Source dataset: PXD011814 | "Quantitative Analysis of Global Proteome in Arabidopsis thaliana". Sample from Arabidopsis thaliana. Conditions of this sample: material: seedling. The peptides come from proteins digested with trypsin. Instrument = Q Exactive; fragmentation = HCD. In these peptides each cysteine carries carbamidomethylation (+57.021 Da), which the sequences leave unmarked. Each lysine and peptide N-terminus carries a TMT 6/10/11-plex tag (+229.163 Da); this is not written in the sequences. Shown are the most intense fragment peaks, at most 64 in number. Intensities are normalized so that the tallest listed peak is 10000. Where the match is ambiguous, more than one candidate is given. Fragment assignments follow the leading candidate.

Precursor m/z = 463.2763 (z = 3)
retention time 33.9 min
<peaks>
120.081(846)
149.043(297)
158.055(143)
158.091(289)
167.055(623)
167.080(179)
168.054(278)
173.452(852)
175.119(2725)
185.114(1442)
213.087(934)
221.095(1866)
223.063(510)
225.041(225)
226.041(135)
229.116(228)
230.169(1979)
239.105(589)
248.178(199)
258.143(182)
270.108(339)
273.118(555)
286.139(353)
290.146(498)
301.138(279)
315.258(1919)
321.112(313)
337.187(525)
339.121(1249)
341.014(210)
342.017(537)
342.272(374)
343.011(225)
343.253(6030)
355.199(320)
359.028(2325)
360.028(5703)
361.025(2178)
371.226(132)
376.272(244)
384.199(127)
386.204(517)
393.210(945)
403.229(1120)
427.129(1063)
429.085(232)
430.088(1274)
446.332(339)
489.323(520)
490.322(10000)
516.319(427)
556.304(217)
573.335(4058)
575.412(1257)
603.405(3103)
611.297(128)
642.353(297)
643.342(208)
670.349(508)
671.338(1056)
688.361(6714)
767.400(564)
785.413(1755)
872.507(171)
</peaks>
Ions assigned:
y1 +R: 175.119
y2 +D: 290.146
y3 +L: 403.229
y5 +GL: 573.335
y6 +D: 688.361
y7 +P: 785.413
y7(2+): 393.210
b1 +I: 343.253
b2 +F: 490.322
b3 +L: 603.405
b6 +PDG: 872.507
y1-17: 158.091
y2-17: 273.118
y3-17: 386.204
y5-17: 556.304
y6-18: 670.349
y6-17: 671.338
y7-18: 767.400
a1: 315.258
a3: 575.412
internal-PD: 213.087
internal-LD: 229.116
internal-PDG: 270.108
internal-DGL: 286.139
Imm-F: 120.081
tag ion: 230.169
Best hit: IFLPDGLLDR
Reliability: firm
Modified residues: only the fixed ones; Precursor mass error: -0.2 ppm; Precursor neutral mass: 1386.807 Da